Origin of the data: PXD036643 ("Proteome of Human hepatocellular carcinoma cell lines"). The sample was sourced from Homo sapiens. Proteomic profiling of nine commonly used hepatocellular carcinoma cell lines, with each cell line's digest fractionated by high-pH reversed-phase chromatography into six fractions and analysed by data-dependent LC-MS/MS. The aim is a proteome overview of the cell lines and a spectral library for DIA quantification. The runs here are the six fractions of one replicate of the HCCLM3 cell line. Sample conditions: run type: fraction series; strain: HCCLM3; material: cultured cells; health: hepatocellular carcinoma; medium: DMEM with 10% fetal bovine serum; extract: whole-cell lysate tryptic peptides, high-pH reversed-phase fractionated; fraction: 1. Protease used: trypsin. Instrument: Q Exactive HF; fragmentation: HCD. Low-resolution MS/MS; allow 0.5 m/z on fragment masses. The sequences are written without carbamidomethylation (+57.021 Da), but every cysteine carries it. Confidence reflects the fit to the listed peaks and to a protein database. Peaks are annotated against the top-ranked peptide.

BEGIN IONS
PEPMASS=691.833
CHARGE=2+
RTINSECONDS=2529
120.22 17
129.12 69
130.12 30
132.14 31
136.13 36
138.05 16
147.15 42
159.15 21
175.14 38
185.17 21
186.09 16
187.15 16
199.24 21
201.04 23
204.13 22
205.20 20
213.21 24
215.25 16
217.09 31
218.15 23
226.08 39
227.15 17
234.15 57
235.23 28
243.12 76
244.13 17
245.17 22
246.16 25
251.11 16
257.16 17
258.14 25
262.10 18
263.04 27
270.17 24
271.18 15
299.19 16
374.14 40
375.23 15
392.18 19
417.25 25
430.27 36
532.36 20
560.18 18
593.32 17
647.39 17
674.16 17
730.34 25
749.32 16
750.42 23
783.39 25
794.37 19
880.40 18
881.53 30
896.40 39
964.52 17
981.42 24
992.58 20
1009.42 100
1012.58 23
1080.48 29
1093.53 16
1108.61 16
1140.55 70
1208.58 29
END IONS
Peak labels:
ion	m/z
y1 +K	147.15
y2 +V	246.16
y3 +E	375.23
y8	1009.42
y9 +M	1140.55
b2 +KN	243.12
b3 +M	374.14
b6 +NVY	750.42
y1-H2O	129.12
b2-NH3	226.08
a2	215.25
a10	1208.58
imm Y	136.13
Match: KNMNVYEEEVK
ID confidence: low, 45%
Alternatives: KMNNVYEEEVK [very low, 25%]
Precursor neutral mass: 1381.651 Da